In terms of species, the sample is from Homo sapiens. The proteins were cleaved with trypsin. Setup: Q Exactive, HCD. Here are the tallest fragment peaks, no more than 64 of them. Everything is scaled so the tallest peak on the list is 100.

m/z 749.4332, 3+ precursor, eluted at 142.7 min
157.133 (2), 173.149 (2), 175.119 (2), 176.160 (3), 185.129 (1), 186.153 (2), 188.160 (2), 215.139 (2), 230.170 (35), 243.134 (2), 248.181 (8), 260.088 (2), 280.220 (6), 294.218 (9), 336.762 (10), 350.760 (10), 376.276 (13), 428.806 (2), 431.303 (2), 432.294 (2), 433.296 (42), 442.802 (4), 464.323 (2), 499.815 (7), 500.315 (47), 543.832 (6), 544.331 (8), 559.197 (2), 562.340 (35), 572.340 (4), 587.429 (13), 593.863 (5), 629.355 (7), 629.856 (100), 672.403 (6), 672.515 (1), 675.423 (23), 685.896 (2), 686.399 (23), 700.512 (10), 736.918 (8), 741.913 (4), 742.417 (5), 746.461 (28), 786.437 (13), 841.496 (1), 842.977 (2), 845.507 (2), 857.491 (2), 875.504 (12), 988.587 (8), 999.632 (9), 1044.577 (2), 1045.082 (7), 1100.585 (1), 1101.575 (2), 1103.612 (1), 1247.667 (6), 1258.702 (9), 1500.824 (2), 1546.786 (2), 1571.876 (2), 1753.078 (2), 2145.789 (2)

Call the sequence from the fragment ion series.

The precursor's neutral mass is 2245.278 Da, given m/z 749.4332 and charge 3+.

y ions: C-terminus first, starting mass water plus a proton (19.018):
y1 376.276: +357.258 = K(+229.16)
y2 433.296: +57.020 = G
y3 562.340: +129.044 = E
y4 675.423: +113.083 = L/I
y5 746.461: +71.038 = A
y6 875.504: +129.043 = E
y7 988.587: +113.083 = L/I
y8 1103.612: +115.025 = D
y10 1247.667: +144.055 = maybe G + S; order not shown
y? 1546.786: +299.119 = residues not identified by this step
Intact peptide (MH+) less the final y ion: 699.50 = maybe K(+229.16) + L/I, after taking off the terminal +229.16; order not shown

For the b series, read from the N-terminus and start from a proton (1.007):
b1 587.429: +586.422 = K(+229.16) with the terminal +229.16
b2 700.512: +113.083 = L/I
b? 999.632: +299.120 = residues not identified by this step
b? 1258.702: +259.070 = residues not identified by this step
b? 1500.824: +242.122 = maybe E + L/I; order not shown
b? 1571.876: +71.052 = A

The steps fix (+229.16)-K(+229.16)L{299.120}{144.055}DLEALEGK(+229.16), where a mass stands for residues that they leave open. Each L may be isoleucine.

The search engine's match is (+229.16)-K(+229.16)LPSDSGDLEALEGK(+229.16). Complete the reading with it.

299.120: PSD, 299.112 by calculation
144.055: SG, 144.053 by calculation
The peptide's calculated mass is 2245.277 Da.

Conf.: 0.99
Fragment assignments:
internal AL-CO 157.133
internal AL 185.129
internal LE-CO 215.139
cleaved tag 230.170
internal LE 243.134
internal DSG 260.088
b(1) 2+ 294.218
b(2) 2+ 350.760
y(1) 376.276
y(2) 433.296
b(4) 2+ 442.802
b(5) 2+ 500.315
b(6) 2+ 543.832
y(3)-H2O 544.331
internal PSDSGD 559.197
y(3) 562.340
b(7) 2+ 572.340
b(1) 587.429
b(8) 2+ 629.856
a(2) 672.515
y(4) 675.423
b(9) 2+ 686.399
b(2) 700.512
b(10)-H2O 2+ 741.913
b(10)-H2O 2+ isotope 742.417
y(5) 746.461
b(11) 2+ 786.437
b(12) 2+ 842.977
y(6)-H2O 857.491
y(6) 875.504
y(7) 988.587
b(5) 999.632
y(8) 1103.612
y(10) 1247.667
b(8) 1258.702
b(10) 1500.824
y(13) 1546.786
b(11) 1571.876